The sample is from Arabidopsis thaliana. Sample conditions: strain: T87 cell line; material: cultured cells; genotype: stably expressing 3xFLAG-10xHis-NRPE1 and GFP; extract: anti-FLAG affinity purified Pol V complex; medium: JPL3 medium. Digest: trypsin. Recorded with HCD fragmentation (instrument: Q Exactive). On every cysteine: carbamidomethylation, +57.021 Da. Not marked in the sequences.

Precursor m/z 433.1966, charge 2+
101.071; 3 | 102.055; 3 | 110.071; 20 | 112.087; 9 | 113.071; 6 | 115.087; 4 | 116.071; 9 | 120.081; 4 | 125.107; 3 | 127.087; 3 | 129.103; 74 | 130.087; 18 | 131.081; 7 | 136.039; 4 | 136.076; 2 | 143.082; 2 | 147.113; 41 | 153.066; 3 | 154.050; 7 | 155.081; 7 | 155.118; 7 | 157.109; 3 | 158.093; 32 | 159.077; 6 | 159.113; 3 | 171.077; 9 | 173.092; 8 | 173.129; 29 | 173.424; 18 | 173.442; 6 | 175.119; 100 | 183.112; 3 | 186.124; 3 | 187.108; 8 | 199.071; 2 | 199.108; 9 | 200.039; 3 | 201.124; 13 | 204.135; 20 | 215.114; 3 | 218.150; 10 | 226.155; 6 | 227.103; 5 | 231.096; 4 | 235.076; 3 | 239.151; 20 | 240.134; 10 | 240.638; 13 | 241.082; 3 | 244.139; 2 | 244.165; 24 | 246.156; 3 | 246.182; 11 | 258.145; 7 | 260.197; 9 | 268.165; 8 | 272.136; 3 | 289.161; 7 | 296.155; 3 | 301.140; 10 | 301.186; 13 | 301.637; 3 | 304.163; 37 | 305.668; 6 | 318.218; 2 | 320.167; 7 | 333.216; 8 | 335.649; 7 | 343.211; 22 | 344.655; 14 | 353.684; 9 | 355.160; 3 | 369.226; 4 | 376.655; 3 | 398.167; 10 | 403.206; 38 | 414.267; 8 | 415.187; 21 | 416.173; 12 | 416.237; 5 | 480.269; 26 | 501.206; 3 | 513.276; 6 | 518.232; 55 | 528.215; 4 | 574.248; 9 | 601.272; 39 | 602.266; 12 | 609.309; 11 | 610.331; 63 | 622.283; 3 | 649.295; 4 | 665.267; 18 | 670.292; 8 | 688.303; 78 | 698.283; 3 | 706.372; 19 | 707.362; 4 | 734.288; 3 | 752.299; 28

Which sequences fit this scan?
LSM[Oxidation]DNNR, confident

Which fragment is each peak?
[(112.087, "Imm-R-NH3"), (157.109, "y1-H2O"), (158.093, "y1-NH3"), (173.129, "a2"), (175.119, "y1"), (183.112, "b2-H2O"), (201.124, "b2"), (272.136, "y2-NH3"), (289.161, "y2"), (320.167, "a3"), (344.655, "y6-CH4SO++"), (376.655, "y6++"), (403.206, "y3"), (501.206, "y4-NH3"), (518.232, "y4"), (601.272, "y5-CH4SO"), (665.267, "y5"), (688.303, "y6-CH4SO"), (734.288, "y6-H2O"), (752.299, "y6")]

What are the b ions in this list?
b2.